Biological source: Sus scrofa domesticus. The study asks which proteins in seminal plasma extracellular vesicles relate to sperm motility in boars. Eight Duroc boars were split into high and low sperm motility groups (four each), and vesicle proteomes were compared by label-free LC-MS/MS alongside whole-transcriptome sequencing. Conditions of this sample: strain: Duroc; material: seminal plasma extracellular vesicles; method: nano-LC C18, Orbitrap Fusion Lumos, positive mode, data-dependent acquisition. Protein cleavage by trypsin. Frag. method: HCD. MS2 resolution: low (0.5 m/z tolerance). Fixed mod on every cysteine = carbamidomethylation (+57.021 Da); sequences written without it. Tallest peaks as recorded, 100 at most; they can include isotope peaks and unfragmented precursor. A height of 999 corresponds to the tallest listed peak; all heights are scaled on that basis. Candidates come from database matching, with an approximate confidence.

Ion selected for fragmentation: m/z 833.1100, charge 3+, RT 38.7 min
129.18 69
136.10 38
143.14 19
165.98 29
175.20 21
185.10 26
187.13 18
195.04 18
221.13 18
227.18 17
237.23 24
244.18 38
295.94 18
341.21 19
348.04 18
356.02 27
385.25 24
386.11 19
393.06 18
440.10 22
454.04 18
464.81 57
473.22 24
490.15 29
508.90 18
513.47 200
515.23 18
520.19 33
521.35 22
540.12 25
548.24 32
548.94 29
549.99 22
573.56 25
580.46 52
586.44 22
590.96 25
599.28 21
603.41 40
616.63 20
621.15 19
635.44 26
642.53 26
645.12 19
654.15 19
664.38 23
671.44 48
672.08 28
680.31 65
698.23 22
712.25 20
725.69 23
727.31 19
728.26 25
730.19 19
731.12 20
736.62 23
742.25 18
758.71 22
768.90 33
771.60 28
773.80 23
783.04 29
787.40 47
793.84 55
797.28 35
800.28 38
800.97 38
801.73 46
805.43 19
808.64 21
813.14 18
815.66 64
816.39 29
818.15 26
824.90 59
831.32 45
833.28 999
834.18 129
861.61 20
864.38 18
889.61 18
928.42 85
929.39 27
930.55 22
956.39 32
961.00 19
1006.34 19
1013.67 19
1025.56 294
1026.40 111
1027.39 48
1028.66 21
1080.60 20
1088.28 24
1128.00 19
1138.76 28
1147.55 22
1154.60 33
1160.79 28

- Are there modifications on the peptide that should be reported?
  None to report.

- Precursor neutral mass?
  First m/z − 1.00728, then × 3: 2496.308 Da.

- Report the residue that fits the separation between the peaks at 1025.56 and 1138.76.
  The spacing comes out at 113.20. That corresponds to leucine or isoleucine (L/I), residue mass 113.08.

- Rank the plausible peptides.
  AKGQTREPQVYTLPPPTEELSR
Confidence in the match: 0.99

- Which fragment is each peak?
  129.18 b3 2+, 136.10 Y immonium, 175.20 y1, 385.25 b4, 464.81 y8 2+, 513.47 y9 2+, 548.24 b10 2+, 680.31 b12 2+, 815.66 y14 2+, 824.90 b15-H2O 2+, 928.42 y8, 929.39 y8 isotope, 1025.56 y9, 1026.40 y9 isotope, 1138.76 y10

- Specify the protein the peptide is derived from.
  Ig-like domain-containing protein (A0A4X1U2H9), residues 288 to 309; it is shared, with other genes numbering 5.

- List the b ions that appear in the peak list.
  b3, b4, b10 and b12.

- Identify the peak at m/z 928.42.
  Ion: y8. m/z: 928.42. Corresponds to the last 8 residues (PPTEELSR), charge 1+.